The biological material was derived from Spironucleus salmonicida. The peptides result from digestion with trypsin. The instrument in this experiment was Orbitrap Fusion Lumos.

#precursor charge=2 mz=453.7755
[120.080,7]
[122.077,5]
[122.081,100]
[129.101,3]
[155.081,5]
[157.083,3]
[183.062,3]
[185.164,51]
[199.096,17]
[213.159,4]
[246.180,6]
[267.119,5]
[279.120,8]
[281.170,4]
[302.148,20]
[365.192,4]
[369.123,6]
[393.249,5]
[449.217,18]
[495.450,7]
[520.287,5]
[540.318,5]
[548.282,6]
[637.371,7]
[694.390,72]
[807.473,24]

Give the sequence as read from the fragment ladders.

With a charge of 2+, the precursor at m/z 453.7755 amounts to 905.536 Da as a neutral molecule.

From a start of water plus a proton (19.018), the y ions read from the C-terminal end:
y2 246.180: +227.162 = perhaps K + V (order unknown)
y3 393.249: +147.069 = F
y4 540.318: +147.069 = F
y5 637.371: +97.053 = P
y6 694.390: +57.019 = G
y7 807.473: +113.083 = L/I
Taking the last y ion from MH+ leaves 99.07 = V

What the steps support is VLGPFF[gap 227.162]; they leave the rest open. Read L as L or I.

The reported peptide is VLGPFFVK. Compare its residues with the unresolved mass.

227.162: VK, 227.163 by calculation
Peptide mass: 905.537 Da (calculated).

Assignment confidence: confident
Fragment annotation:
694.390: y6
185.164: a2
807.473: y7
302.148: internal GPF
449.217: internal GPFF
637.371: y5
120.080: F immonium
246.180: y2
393.249: y3
540.318: y4
155.081: internal GP
213.159: b2
129.101: y1-H2O